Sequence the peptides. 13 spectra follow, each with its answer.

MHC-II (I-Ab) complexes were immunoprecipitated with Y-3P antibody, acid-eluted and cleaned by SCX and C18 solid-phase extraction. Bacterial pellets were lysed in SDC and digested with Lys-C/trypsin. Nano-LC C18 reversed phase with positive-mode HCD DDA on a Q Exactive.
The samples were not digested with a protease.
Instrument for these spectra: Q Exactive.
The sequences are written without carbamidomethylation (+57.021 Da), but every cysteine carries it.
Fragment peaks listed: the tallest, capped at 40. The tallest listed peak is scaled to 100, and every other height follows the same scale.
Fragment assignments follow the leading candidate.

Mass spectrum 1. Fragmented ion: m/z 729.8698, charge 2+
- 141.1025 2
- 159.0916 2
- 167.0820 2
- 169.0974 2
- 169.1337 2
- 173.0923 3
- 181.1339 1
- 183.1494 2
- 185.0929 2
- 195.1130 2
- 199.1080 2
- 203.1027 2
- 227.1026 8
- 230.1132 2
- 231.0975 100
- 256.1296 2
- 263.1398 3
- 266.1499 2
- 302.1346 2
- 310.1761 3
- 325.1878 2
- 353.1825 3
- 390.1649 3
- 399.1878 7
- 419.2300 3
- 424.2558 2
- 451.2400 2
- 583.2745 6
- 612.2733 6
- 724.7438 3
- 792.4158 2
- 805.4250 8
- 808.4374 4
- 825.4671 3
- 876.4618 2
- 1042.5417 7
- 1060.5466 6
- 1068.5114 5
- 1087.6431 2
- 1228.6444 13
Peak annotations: y2 +PD 231.0975; y3 +A 302.1346; y4 +P 399.1878; y6 +PS 583.2745; b6 805.4250; b7 +A 876.4618; b9 +PS 1060.5466; b11 +PA 1228.6444; b9-H2O 1042.5417; internal AP-CO 141.1025; internal PS-H2O 167.0820; internal AP 169.0974; internal PS 185.0929; internal APS 256.1296; internal VY 263.1398; internal PAP 266.1499; internal APSP 353.1825; immonium W 159.0916
Putative peptide: IKVYWDAPSPAPD [0.90]

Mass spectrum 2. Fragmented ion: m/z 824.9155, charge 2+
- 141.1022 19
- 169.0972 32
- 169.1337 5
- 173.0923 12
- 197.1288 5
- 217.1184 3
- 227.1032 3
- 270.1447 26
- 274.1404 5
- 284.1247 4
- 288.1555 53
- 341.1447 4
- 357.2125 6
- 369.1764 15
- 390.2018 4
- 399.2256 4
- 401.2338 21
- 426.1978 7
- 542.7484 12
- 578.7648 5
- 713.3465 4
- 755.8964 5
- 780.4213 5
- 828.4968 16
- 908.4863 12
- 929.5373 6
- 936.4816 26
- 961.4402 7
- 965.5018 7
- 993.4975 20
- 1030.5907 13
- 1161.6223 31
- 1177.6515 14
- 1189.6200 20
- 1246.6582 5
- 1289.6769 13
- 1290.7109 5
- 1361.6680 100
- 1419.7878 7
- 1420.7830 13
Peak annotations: y3 +PAT 288.1555; y8 713.3465; b3 +IMR 401.2338; b7 936.4816; b8 +G 993.4975; b10 +PV 1189.6200; b12 +GD 1361.6680; y2-H2O 173.0923; y3-H2O 270.1447; a7 908.4863; a8 965.5018; a10 1161.6223; internal PA-CO 141.1022; internal PA 169.0972; internal PV-CO 169.1337; internal PV 197.1288; internal DPA 284.1247; internal GDPA 341.1447; internal PVGD 369.1764
Putative peptide: IMRPFYQGPVGDPAT [0.90]

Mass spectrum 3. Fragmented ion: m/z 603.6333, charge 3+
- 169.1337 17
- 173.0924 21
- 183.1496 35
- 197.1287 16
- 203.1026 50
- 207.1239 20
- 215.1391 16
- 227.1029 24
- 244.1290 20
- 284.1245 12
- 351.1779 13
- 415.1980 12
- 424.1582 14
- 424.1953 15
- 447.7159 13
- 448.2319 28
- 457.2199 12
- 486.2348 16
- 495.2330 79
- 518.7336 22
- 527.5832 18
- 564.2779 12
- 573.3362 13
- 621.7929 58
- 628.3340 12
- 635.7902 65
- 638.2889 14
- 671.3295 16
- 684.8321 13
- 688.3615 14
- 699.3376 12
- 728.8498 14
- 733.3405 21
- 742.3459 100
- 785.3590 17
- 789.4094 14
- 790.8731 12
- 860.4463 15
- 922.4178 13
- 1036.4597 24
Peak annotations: b4 424.1582; b6 +TL 638.2889; b7 +F 785.3590; b8 +H 922.4178; b9 +N 1036.4597; b9²⁺ 518.7336; b11²⁺ +PH 635.7902; b13²⁺ +VN 742.3459; b14²⁺ +P 790.8731; b13-H2O²⁺ 733.3405; internal HVN 351.1779; internal NPHV 448.2319
Putative peptide: DGNHTLFHNPHVNPLP [0.99]

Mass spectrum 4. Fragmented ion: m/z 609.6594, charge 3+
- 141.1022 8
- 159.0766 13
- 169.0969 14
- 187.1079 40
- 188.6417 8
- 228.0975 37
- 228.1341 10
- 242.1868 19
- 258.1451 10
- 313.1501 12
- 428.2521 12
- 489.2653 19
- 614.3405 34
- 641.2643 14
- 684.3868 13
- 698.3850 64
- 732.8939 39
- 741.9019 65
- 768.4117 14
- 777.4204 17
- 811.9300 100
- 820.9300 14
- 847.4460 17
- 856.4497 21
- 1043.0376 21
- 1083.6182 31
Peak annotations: y2 +AP 187.1079; b2 +IK 242.1868; b4 +AD 428.2521; b11 1083.6182; b13²⁺ +SG 614.3405; b15²⁺ +PA 698.3850; b16²⁺ +S 741.9019; b17²⁺ +A 777.4204; b18²⁺ +S 820.9300; b19²⁺ +A 856.4497; y2-H2O 169.0969; b16-H2O²⁺ 732.8939; b17-H2O²⁺ 768.4117; b18-H2O²⁺ 811.9300; b19-H2O²⁺ 847.4460; internal AS 159.0766; internal ASGP 313.1501
Putative peptide: IKADKADKAAASGPASASAP [0.90]

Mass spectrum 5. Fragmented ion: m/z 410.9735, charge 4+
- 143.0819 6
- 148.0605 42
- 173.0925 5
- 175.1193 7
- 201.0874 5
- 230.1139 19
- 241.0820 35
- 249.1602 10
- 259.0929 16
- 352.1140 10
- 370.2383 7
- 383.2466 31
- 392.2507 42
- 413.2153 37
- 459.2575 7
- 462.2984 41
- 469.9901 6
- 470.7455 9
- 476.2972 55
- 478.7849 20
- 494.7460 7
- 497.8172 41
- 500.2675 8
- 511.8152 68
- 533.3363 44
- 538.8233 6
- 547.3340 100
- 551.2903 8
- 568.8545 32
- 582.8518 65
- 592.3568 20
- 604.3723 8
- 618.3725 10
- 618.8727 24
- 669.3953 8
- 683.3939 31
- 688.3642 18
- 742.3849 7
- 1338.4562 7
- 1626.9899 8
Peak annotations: y1 +E 148.0605; b7²⁺ 392.2507; b9²⁺ +PA 476.2972; b10²⁺ +A 511.8152; b11²⁺ +A 547.3340; b12²⁺ +A 582.8518; b13²⁺ +A 618.3725; y2-H2O 259.0929; b7-H2O²⁺ 383.2466; b11-NH3²⁺ 538.8233; internal AA 143.0819; internal AT 173.0925; internal AE 201.0874
Putative peptide: KRRAVATPAAAAAEEE [0.90]

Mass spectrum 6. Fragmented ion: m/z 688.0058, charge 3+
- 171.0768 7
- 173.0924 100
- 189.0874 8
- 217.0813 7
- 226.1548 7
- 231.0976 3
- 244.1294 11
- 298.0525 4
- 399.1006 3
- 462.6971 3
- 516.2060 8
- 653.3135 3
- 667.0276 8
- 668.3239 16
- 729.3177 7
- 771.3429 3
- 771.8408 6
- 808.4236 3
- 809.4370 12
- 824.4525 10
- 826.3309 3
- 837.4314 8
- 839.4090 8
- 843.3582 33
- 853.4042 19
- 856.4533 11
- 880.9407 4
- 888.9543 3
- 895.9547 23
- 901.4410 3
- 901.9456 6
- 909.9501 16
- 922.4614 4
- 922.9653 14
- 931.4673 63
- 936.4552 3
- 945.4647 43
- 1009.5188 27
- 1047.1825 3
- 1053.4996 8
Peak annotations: y2 +PG 173.0924; y3 +A 244.1294; y11 1009.5188; b4 516.2060; b6 +VN 729.3177; b7 +N 843.3582; b9 +PL 1053.4996; b16²⁺ 853.4042; b17²⁺ +L 909.9501; b18²⁺ +A 945.4647; b7-NH3 826.3309; b17-NH3²⁺ 901.4410; b18-H2O²⁺ 936.4552; a2 217.0813; b17-NH3²⁺ M+1 901.9456
Putative peptide: EDRDVNNPLPNRGGNGLAPG [0.90]

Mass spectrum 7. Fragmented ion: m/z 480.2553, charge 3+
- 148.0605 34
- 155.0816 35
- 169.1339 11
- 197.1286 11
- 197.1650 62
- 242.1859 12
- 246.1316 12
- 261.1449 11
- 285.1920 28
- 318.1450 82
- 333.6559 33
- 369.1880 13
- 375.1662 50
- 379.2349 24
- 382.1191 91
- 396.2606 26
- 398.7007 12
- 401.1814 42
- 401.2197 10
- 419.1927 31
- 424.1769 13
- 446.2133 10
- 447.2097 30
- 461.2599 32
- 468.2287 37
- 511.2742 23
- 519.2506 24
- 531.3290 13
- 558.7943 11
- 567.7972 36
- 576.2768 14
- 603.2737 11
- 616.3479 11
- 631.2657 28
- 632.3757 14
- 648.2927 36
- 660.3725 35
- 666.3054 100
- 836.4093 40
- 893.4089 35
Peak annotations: y1 +E 148.0605; y3 +FE 424.1769; y5 +EL 666.3054; y7 +NI 893.4089; b6 660.3725; y4-H2O 519.2506; y5-H2O 648.2927; b2-H2O 155.0816; a6 632.3757
Putative peptide: TAFLLNIELFEE [0.90]

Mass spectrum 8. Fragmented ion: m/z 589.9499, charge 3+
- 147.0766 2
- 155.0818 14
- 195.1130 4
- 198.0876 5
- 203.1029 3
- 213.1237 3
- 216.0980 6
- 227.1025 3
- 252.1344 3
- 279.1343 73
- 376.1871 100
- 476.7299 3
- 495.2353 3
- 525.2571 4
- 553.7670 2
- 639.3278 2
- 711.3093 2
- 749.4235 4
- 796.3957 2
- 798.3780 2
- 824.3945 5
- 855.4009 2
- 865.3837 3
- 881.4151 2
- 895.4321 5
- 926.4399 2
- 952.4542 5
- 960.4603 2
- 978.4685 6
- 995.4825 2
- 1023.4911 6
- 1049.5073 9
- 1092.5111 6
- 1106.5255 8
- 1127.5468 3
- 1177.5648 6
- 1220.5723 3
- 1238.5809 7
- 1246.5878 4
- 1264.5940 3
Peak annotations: y2 +PY 279.1343; y3 +P 376.1871; b2 +GP 155.0818; b3 +P 252.1344; b8 865.3837; b9 +L 978.4685; b10 +A 1049.5073; b10²⁺ 525.2571; b11 +G 1106.5255; b11²⁺ 553.7670; b12 +A 1177.5648; b13 +S 1264.5940; y12-H2O 1238.5809; y15-H2O²⁺ 798.3780; b9-H2O 960.4603; b13-H2O 1246.5878; internal PP 195.1130; internal SQ-H2O 198.0876; internal SQ 216.0980; internal PPYH 495.2353; internal PPYHES 711.3093
Putative peptide: GPPPYHESLAGASQPPY [0.99]

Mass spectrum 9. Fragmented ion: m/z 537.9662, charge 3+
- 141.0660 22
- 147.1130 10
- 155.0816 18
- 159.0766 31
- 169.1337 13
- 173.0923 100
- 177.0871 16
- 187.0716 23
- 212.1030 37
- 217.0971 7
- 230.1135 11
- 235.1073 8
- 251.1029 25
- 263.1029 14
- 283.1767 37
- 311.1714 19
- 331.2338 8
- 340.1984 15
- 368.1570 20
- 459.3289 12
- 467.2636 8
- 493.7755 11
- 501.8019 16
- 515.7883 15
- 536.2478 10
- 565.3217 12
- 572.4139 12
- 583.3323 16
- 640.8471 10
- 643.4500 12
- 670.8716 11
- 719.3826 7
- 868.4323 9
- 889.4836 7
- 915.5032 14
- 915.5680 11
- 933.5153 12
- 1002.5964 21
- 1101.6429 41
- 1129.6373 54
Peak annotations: y2 +GP 173.0923; b6 719.3826; b8 +IT 933.5153; b8²⁺ 467.2636; b9²⁺ +P 515.7883; b10 +V 1129.6373; b10²⁺ 565.3217; b13²⁺ +PGG 670.8716; y2-H2O 155.0816; y4-H2O 311.1714; b8-H2O 915.5032; a10 1101.6429; internal PGG 212.1030
Putative peptide: KERASFITPVPGGVGP [0.90]

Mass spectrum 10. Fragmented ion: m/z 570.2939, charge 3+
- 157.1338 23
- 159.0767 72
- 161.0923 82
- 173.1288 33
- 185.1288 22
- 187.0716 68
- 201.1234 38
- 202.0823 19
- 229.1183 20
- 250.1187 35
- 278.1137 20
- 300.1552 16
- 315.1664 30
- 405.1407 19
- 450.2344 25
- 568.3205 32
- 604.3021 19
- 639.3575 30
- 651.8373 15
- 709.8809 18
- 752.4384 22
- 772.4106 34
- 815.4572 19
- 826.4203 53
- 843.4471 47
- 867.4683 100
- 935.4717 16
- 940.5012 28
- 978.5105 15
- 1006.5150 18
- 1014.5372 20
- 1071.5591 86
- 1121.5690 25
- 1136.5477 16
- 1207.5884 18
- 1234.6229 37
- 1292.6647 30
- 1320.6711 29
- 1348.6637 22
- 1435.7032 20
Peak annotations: y2 +AA 161.0923; b2 +IS 201.1234; b3 +N 315.1664; b8 935.4717; b10 +SV 1121.5690; b12 +QA 1320.6711; b12-H2O²⁺ 651.8373; a2 173.1288; internal AID 300.1552; internal PRSVQ 568.3205; internal PRSVQA 639.3575
Putative peptide: ISNYGFPRSVQAIDAA [0.90]

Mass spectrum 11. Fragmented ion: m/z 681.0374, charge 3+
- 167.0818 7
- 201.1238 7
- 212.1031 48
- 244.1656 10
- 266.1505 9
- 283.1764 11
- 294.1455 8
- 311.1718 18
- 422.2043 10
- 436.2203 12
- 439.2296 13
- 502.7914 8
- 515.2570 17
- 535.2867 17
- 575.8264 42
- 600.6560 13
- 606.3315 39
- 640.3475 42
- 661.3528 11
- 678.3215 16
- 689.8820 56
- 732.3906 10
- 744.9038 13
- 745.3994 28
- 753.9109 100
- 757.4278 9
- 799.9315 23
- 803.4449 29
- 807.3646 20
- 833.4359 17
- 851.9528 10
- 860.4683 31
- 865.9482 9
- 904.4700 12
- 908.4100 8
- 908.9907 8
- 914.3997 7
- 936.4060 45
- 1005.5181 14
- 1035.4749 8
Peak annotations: y10²⁺ 575.8264; y11²⁺ +E 640.3475; y12²⁺ +V 689.8820; y13²⁺ +Q 753.9109; y14²⁺ +V 803.4449; y15²⁺ +N 860.4683; y16²⁺ +P 908.9907; y16³⁺ 606.3315; b4 436.2203; b5 +V 535.2867; y13-H2O²⁺ 744.9038; y15-NH3²⁺ 851.9528; internal PN 212.1031; internal PNV 311.1718; internal PNVQ 439.2296
Putative peptide: (pyro)-QLPNVQVEGPTPNRPRKQ [0.90]

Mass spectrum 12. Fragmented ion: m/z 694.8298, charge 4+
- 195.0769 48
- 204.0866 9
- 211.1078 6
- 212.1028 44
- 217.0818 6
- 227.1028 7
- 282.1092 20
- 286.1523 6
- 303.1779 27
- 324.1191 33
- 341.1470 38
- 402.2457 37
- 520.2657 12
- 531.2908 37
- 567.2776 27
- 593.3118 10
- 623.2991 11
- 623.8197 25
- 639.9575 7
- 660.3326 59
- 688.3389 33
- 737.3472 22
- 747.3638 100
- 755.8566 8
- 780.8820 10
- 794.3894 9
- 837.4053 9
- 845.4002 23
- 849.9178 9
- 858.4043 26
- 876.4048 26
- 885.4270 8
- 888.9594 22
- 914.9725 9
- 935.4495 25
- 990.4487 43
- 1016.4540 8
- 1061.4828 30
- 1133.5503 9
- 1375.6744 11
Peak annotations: y2 +RQ 303.1779; y3 +V 402.2457; y4 +E 531.2908; y5 +E 660.3326; y6 +S 747.3638; y7 +E 876.4048; y8 +N 990.4487; y9 +A 1061.4828; b2 +NP 212.1028; b3 +E 341.1470; b13²⁺ 737.3472; b15²⁺ +IE 858.4043; y2-NH3 286.1523; b2-NH3 195.0769; b3-NH3 324.1191; internal ES 217.0818; internal PE 227.1028
Putative peptide: NPEPPPPRSHYSNIEANESEEVRQ [0.90]

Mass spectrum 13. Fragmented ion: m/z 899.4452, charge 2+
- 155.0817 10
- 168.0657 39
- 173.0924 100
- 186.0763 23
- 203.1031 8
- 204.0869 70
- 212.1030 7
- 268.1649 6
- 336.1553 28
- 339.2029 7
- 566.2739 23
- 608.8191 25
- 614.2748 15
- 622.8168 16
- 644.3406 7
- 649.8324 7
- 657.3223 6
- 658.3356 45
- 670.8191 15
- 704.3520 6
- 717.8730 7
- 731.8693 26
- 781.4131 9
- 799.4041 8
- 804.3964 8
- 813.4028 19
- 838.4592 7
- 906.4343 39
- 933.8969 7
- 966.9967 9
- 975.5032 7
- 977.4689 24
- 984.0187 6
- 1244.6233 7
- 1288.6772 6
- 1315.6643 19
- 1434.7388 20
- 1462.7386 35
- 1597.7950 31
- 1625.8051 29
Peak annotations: y2 +PG 173.0924; y3 +Y 336.1553; b7 906.4343; b8 +A 977.4689; b10²⁺ +PG 566.2739; b11 +I 1244.6233; b11²⁺ 622.8168; b12 +A 1315.6643; b12²⁺ 658.3356; b13 +F 1462.7386; b13²⁺ 731.8693; b14 +Y 1625.8051; b14²⁺ 813.4028; y2-H2O 155.0817; b3-H2O 339.2029; b14-H2O²⁺ 804.3964; a13 1434.7388; a14 1597.7950; internal PGI 268.1649
Putative peptide: KEVDRYDAPGIAFYPG [0.90]